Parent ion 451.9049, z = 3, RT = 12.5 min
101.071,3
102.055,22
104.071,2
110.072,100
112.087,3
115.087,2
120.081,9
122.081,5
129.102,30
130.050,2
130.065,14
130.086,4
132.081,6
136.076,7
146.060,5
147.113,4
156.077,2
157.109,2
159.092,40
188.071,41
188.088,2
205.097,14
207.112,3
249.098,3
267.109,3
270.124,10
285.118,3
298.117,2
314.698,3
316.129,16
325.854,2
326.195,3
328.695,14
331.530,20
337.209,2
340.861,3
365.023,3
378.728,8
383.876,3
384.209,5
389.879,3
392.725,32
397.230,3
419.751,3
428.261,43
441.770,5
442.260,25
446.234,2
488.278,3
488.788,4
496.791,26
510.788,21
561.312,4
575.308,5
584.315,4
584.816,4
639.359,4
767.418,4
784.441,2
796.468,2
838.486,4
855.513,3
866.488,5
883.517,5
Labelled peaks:
205.097  y1
328.695  b5^2+
784.441  b6
392.725  b6^2+
883.517  b7
442.260  b7^2+
510.788  b8^2+
575.308  b9^2+
316.129  y2-H2O
397.230  b3-NH3
639.359  b5-NH3
767.418  b6-NH3
384.209  b6-NH3^2+
866.488  b7-NH3
855.513  a7
446.234  parent-NH3^3+
249.098  internal-HE-H2O
267.109  internal-HE
101.071  Imm-Q
102.055  Imm-E
110.072  Imm-H
112.087  Imm-R-NH3
159.092  Imm-W
Best hit: RTRLEQVHEW [99%]
Modifications: none
Chemical formula: C59H92N20O17
Calculated mass: 1352.6949 Da
Share of listed intensity explained: 52%
Cleavages seen: 5 of 9
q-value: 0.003
Order not fixed by the main ion series: R1-E5

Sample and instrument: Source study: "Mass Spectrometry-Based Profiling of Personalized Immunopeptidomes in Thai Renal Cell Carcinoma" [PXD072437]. Species of origin: Homo sapiens. Recorded for this sample: material: kidney tumour tissue; clinical group: renal cell carcinoma; extract: HLA class I immunopeptides (W6/32 immunoprecipitation); fraction: 1. Data were acquired on peptides that had not been treated with a protease. The peptides were measured on Q Exactive HF.